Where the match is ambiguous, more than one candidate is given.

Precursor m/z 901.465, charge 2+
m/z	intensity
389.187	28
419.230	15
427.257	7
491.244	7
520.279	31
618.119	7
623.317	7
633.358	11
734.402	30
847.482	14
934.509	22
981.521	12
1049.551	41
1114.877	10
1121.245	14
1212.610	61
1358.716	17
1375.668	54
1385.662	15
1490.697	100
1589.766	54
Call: VLVDYYDSLTLTGNTK [almost certain]
Cleavages seen: 11 of 15
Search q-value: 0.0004
Neutral mass: 1800.915 Da
Order not fixed by the main ion series: V1-L2, G13-K16
Matched peaks: 419.230 -> y4, 427.257 -> b4, 520.279 -> y5, 633.358 -> y6, 734.402 -> y7, 847.482 -> y8, 934.509 -> y9, 1049.551 -> y10, 1212.610 -> y11, 1375.668 -> y12, 1490.697 -> y13, 1589.766 -> y14

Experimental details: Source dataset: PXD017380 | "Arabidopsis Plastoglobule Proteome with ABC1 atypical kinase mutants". The origin of the sample is Arabidopsis thaliana. The sample: strain: Col-0; time: 2.5 weeks growth; medium: soil, 16 hour photoperiod. The digestion used trypsin. These spectra were measured on Q Exactive.